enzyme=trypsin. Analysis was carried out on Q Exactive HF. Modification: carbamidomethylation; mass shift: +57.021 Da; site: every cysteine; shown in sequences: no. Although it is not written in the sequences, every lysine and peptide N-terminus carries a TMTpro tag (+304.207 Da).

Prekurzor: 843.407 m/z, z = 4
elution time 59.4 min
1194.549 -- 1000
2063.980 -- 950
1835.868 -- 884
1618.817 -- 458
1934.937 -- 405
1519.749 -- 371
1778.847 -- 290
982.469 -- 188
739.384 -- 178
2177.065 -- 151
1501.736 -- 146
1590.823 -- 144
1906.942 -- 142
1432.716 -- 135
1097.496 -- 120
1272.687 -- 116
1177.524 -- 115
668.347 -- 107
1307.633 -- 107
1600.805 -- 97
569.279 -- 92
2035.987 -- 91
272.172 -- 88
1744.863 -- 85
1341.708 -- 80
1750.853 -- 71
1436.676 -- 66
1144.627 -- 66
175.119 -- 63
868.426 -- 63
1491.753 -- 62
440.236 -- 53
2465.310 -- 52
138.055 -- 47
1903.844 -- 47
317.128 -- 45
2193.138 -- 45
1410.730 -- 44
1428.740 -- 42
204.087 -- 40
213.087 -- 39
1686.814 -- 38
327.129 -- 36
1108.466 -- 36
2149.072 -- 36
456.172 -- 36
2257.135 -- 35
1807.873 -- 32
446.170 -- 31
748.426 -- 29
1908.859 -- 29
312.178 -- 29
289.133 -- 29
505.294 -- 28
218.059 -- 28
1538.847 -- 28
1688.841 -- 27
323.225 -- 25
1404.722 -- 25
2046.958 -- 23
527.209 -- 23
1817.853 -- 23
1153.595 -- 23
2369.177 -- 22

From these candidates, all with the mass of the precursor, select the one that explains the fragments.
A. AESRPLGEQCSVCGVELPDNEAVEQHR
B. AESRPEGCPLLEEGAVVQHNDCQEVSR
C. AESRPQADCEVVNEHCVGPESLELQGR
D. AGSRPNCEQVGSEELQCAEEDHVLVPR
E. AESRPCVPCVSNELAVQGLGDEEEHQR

A fits best.

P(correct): 99%
Peaks accounted for:
- y1, 175.12
- int(PD), 213.09
- int(CG), 218.06
- y2, 312.18
- int(VCG), 317.13
- int(PDN), 327.13
- y3, 440.24
- int(CGVE), 446.17
- int(PDNE), 456.17
- b2, 505.29
- int(PDNEA), 527.21
- y4, 569.28
- y5, 668.35
- y6, 739.38
- b4, 748.43
- y7, 868.43
- y8, 982.47
- y9, 1097.50
- b8, 1144.63
- y10-NH3, 1177.52
- y10, 1194.55
- b9, 1272.69
- y11, 1307.63
- a10, 1404.72
- b10, 1432.72
- y12, 1436.68
- a11, 1491.75
- b11-H2O, 1501.74
- b11, 1519.75
- a12, 1590.82
- b12-H2O, 1600.81
- b12, 1618.82
- a13, 1750.85
- b13, 1778.85
- a14, 1807.87
- b14-H2O, 1817.85
- b14, 1835.87
- a15, 1906.94
- b15, 1934.94
- a16, 2035.99
- b16-NH3, 2046.96
- b16, 2063.98
- a17, 2149.07
- b17, 2177.07